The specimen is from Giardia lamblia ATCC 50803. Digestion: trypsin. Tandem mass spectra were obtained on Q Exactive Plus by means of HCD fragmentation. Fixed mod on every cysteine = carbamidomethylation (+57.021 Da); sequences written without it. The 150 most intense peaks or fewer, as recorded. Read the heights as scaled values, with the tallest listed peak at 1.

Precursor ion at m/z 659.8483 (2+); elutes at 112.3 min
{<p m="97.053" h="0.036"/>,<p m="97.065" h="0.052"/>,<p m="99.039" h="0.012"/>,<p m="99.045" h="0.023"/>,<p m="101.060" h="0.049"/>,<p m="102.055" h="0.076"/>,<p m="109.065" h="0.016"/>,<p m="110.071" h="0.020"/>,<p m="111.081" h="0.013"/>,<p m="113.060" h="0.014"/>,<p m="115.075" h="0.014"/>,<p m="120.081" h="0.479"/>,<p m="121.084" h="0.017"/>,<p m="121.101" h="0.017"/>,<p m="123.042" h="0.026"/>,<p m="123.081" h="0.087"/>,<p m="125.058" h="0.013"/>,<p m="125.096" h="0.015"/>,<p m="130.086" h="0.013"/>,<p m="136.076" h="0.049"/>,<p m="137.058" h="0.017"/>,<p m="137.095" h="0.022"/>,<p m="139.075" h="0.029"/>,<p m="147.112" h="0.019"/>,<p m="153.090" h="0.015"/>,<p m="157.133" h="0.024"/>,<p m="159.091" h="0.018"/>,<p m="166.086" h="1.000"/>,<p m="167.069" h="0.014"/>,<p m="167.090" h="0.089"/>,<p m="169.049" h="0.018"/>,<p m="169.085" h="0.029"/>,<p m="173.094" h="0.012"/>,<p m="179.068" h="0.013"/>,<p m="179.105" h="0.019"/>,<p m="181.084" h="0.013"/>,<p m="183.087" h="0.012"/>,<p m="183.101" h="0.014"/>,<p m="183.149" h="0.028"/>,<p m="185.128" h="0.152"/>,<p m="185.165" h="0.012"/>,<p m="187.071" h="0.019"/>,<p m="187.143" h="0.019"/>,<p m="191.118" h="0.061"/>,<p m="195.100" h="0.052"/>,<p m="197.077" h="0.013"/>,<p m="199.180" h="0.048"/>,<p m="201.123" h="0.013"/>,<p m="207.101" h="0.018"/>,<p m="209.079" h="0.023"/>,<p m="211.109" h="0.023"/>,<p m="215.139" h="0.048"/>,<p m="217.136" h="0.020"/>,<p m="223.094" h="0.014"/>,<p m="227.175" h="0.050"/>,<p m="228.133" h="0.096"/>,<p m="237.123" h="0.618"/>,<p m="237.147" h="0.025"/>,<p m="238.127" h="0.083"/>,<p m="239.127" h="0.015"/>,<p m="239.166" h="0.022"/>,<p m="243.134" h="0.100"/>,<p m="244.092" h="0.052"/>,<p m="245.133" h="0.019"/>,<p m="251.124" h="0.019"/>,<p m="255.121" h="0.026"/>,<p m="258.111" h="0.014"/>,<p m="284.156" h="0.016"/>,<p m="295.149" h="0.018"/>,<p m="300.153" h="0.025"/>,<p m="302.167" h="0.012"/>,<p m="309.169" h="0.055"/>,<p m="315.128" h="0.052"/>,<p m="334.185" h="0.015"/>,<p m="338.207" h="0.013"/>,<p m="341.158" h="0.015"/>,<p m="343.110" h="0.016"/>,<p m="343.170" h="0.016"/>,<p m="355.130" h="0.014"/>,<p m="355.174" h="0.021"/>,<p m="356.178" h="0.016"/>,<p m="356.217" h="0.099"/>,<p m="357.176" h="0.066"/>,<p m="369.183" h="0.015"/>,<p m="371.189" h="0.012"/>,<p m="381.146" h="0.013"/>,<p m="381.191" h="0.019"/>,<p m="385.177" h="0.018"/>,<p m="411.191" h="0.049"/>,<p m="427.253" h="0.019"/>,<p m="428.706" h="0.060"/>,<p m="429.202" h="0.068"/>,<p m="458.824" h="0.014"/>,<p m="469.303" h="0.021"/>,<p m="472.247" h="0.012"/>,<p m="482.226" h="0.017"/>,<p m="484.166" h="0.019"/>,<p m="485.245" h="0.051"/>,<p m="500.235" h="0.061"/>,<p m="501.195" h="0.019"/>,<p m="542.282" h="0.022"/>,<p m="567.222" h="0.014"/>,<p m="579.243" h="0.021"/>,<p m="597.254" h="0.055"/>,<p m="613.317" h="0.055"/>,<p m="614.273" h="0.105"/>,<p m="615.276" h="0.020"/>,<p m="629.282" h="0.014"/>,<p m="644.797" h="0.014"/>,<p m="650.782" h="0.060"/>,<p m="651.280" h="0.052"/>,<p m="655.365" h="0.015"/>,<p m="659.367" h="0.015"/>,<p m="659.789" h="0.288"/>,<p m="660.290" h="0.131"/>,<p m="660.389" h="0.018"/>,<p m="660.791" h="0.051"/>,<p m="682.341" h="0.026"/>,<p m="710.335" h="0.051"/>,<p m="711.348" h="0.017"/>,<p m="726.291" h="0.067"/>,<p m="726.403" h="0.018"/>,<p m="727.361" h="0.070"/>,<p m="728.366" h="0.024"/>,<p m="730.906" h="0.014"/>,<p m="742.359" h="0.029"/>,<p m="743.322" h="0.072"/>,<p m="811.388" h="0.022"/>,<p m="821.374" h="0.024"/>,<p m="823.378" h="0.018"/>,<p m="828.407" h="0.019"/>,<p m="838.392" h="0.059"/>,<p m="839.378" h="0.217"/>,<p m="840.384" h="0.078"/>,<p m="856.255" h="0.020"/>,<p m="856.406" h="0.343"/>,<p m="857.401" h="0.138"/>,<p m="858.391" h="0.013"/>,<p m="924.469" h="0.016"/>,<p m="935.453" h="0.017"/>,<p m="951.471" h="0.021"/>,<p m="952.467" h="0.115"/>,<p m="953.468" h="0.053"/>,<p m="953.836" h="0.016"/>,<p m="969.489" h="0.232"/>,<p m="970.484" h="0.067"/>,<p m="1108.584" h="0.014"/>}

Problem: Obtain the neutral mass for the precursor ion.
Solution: Mass (neutral) 1317.682 Da, computed as (m/z − 1.00728) × 2.

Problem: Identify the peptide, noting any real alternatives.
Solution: INEAGELELIAF - confident, 99%

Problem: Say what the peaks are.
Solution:
166.086 y1
237.123 y2
120.081 imm. F
856.406 b8
969.489 b9
839.378 b8-NH3
185.128 IA internal
952.467 b9-NH3
614.273 b6
243.134 EL internal
356.217 LEL internal
228.133 b2
167.090 y1 M+1
238.127 y2 M+1
840.384 b8-NH3 M+1
102.055 imm. E
727.361 b7
970.484 b9 M+1
357.176 b3
838.392 b8-H2O
597.254 b6-NH3
953.468 b9-NH3 M+1
244.092 NE internal
315.128 NEA internal
710.335 b7-NH3
227.175 LI internal
411.191 b4-NH3
215.139 EL-CO internal
199.180 LI-CO internal
300.153 GEL internal
157.133 IA-CO internal
728.366 b7 M+1
211.109 b2-NH3
951.471 b9-H2O
469.303 LELI internal
615.276 b6 M+1
427.253 ELIA internal
187.071 GE internal
828.407 a8
121.084 imm. F M+1
258.111 EAG internal
338.207 LEL-H2O internal